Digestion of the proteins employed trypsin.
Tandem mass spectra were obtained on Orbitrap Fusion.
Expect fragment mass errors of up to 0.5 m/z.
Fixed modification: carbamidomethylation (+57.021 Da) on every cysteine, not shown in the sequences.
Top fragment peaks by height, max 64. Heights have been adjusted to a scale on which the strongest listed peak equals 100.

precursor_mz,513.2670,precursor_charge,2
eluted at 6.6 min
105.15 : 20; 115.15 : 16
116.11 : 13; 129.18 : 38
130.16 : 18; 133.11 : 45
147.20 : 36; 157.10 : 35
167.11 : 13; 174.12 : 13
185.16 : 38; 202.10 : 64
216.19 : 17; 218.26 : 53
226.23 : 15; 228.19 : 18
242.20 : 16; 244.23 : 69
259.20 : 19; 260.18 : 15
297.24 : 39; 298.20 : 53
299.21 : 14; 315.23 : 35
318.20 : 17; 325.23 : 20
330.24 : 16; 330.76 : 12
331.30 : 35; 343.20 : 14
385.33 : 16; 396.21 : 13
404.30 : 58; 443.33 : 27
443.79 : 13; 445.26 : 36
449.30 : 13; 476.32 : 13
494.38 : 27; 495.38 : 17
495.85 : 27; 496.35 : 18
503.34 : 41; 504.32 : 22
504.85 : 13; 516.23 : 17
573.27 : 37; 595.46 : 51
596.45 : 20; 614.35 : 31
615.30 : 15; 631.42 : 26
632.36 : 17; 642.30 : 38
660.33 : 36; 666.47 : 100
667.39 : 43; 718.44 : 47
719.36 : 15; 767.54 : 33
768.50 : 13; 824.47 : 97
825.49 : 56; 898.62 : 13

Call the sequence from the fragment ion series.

With a charge of 2+, the precursor at m/z 513.2670 amounts to 1024.519 Da as a neutral molecule.

Reading from the C-terminal end, the y series starts at water plus a proton (19.018):
y1 147.20: +128.18 = K/Q
y2 218.26: +71.06 = A
y3 331.30: +113.04 = L/I
y4 494.38: +163.08 = Y
y5 595.46: +101.08 = T
y6 666.47: +71.01 = A
y7 767.54: +101.07 = T
y8 824.47: +56.93 = G
Interval from the last y ion to the full peptide (MH+): 201.06 = a gap (could be N + S, in either order)

Here is the b series, read from the N-terminus and starting from a proton (1.007):
b2 202.10: +201.09 = a gap (could be N + S, in either order)
b3 259.20: +57.10 = G

What the steps support is [201.09]GTATYLA(K/Q); they leave the rest open. Any L could be I.

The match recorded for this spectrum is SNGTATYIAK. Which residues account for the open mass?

- SN: calculated 201.075, observed 201.09
Peptide mass: 1024.519 Da (calculated).

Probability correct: 99%
Ion assignments:
* 129.18 = y1-18
* 147.20 = y1
* 174.12 = a2
* 185.16 = b2-17
* 202.10 = b2
* 218.26 = y2
* 242.20 = b3-17
* 259.20 = b3
* 298.20 = y5^2+
* 331.30 = y3
* 343.20 = b4-17
* 476.32 = y4-18
* 494.38 = y4
* 595.46 = y5
* 596.45 = y5 13C
* 666.47 = y6
* 667.39 = y6 13C
* 767.54 = y7
* 768.50 = y7 13C
* 824.47 = y8
* 825.49 = y8 13C